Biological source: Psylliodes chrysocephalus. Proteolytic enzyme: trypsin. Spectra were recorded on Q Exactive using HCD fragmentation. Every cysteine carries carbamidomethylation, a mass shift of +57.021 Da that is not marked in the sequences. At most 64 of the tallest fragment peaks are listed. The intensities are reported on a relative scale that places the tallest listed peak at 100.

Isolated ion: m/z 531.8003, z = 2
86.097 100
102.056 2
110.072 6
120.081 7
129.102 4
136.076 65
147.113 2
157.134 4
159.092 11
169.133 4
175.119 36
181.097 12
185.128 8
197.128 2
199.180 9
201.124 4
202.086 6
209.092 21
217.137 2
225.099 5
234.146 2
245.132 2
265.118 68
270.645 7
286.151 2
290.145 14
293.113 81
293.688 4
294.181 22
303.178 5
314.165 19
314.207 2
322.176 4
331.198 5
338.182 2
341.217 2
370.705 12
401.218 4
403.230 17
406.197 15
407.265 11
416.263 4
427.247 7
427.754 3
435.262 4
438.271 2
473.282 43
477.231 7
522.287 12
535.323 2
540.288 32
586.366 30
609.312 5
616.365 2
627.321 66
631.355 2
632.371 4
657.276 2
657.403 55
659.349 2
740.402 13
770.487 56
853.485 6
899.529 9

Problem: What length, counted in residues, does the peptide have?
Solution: Its length is 9 residues.

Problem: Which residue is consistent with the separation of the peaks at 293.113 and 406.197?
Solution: Between the peaks lies a gap of 113.084, matching leucine or isoleucine (L/I), for which the residue mass is 113.084.

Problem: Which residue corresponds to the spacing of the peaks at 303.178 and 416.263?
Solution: A residue mass of 113.084, that of leucine or isoleucine (L/I), matches the observed gap of 113.085.

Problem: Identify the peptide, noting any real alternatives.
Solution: YEIAIGLQR (confidence 99%)

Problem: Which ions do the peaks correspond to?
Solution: 86.10 -> L/I immonium, 102.06 -> E immonium, 136.08 -> Y immonium, 157.13 -> internal IA-CO, 175.12 -> y1, 185.13 -> internal IA, 265.12 -> a2, 286.15 -> y2-NH3, 293.11 -> b2, 293.69 -> y5++, 303.18 -> y2, 406.20 -> b3, 416.26 -> y3, 473.28 -> y4, 477.23 -> b4, 586.37 -> y5, 657.40 -> y6, 770.49 -> y7, 899.53 -> y8

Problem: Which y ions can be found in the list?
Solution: y1, y2, y3, y4, y5, y6, y7 and y8.

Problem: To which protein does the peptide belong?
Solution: 60S ribosomal protein L36 (PSYICH_LOCUS12552, A0A9P0D9F5), residues 5 to 13.

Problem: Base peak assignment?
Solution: m/z 86.097 = L/I immonium; the immonium ion of leucine or isoleucine.

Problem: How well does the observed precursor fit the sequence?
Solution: The expected m/z is 531.8007, making the error -0.8 ppm.